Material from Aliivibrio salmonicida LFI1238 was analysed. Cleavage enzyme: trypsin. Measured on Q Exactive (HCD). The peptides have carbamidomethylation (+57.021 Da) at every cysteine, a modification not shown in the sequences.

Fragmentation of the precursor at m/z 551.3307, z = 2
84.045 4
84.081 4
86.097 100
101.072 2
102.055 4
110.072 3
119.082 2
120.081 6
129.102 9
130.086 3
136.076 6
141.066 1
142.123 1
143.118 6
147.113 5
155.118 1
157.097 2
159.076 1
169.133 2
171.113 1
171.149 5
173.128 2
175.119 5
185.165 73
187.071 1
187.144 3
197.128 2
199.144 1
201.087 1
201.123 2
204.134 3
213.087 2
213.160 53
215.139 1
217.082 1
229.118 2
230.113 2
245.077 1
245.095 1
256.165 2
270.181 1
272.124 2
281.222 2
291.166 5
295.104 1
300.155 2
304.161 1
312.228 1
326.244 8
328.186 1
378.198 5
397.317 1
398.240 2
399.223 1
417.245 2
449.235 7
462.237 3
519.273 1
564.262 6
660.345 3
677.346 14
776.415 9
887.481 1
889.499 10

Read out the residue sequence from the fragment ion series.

The precursor, m/z 551.3307 with charge state 2+, has neutral mass 1100.647 Da.

y ladder, read from the C-terminal end, beginning with water plus a proton (19.018):
y1 147.113: +128.095 = K
y2 204.134: +57.021 = G
y3 291.166: +87.032 = S
y4 378.198: +87.032 = S
y5 449.235: +71.037 = A
y6 564.262: +115.027 = D
y7 677.346: +113.084 = L/I
y8 776.415: +99.069 = V
y9 889.499: +113.084 = L/I
Step from the final y ion to the whole peptide (MH+): 212.16 = a mass that would fit L/I + V

b ladder as read from the N-terminus, with a proton (1.007) as the base:
b2 213.160: +212.153 = a mass that would fit L/I + V
b3 326.244: +113.084 = L/I

Sequence with mass gaps: (212.153 Da)LVLDASSGK. Mass does not tell L from I, so L stands for either.

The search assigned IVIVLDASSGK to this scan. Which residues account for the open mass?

212.153 Da is IV, whose residues add up to 212.152.
The whole peptide comes to 1100.644 Da, against 1100.647 measured.

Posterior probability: 99%
What each peak is: 84.081 imm. K-NH3; 86.097 imm. L/I; 129.102 y1-H2O+; 130.086 y1-NH3+; 141.066 internal AS-H2O; 147.113 y1+; 159.076 internal AS; 185.165 a2+; 187.071 internal DA; 201.123 internal LD-CO; 204.134 y2+; 213.160 b2+; 229.118 internal LD; 291.166 y3+; 300.155 internal LDA; 312.228 internal VIV; 326.244 b3+; 328.186 internal VLD; 378.198 y4+; 399.223 internal VLDA; 449.235 y5+; 564.262 y6+; 677.346 y7+; 776.415 y8+; 889.499 y9+